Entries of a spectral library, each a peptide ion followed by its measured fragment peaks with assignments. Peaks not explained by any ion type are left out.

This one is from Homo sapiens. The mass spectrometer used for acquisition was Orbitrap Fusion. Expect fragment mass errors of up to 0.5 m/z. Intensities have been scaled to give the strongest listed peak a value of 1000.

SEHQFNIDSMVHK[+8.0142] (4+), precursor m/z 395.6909
137.11 579 <y1-H2O>
155.08 665 <y1>
274.16 628 <y2-H2O>
292.25 1000 <y2>
318.19 221 <y8^3>
336.08 350 <b3-H2O>
354.11 445 <b3>
391.21 382 <y3>
482.20 345 <b4>
522.28 284 <y4>
609.27 276 <y5>
724.40 274 <y6>
ID confidence: 99%

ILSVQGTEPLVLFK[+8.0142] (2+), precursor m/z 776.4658
137.13 196 <y1-H2O>
155.12 232 <y1>
199.19 1000 <a2>
227.13 791 <b2>
296.23 829 <b3-H2O>
302.22 357 <y2>
314.18 493 <b3>
395.24 233 <b4-H2O>
415.26 493 <y3>
416.17 147 <y3 isotope>
514.38 284 <y4>
561.48 406 <y10-H2O^2>
570.34 153 <a6 or y10^2>
724.47 976 <y6>
725.38 392 <y6 isotope>
853.55 182 <y7>
954.54 192 <y8>
1011.57 946 <y9>
1012.56 451 <y9 isotope>
1121.66 200 <y10-H2O>
1139.59 478 <y10>
1140.59 234 <y10 isotope>
1325.64 345 <y12>
1326.64 268 <y12 isotope>
ID confidence: 99%